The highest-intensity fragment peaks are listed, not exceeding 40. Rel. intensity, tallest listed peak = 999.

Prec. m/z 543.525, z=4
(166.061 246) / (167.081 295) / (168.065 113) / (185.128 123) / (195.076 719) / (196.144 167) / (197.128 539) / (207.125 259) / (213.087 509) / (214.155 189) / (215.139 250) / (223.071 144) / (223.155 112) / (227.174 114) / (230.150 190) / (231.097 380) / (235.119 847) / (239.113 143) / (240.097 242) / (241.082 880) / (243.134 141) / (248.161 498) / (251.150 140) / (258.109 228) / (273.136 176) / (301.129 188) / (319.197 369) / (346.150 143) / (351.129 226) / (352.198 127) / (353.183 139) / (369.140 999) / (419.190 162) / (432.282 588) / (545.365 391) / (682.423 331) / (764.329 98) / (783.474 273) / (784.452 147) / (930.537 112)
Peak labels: y2 +TK (248.161); y3 +A (319.197); y4 +L (432.282); y5 +I (545.365); y6 +H (682.423); y7 +T (783.474); y8 +F (930.537); y2-H2O (230.150); b2-H2O (241.082); b3-H2O (369.140); a2 (231.097); int. LA (185.128); int. PH-CO (207.125); int. IE-CO (215.139); int. HI-CO (223.155); int. IL (227.174); int. PH (235.119); int. TH (239.113); int. EQ-H2O (240.097); int. IE (243.134); int. HI (251.150); int. EQ (258.109); int. HY-CO (273.136); int. HY (301.129); int. THI (352.198)
Possible identities:
1) EEQIEPHYNTFTHILATK - good
Mods: none | Molecular formula: C98H147N25O31 | Calculated monoisotopic mass: 2170.0695 Da | Share of listed intensity explained: 68% | Bonds covered: 7 of 17 | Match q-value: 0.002 | From protein: Enoyl reductase (ER) domain-containing protein (G6F64_004233, A0A9P6XCS4) | Residues: 232-249 | Residues whose order the peaks leave open: E1-T10, T17-K18

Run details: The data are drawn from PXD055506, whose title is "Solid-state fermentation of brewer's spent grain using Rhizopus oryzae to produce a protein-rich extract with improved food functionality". The study's record names Hordeum vulgare and Rhizopus arrhizus. Recorded for this sample: treatment: solid-state fermentation with Rhizopus oryzae. For digestion, trypsin was used. The spectra come from Q Exactive HF, and fragmentation was by HCD.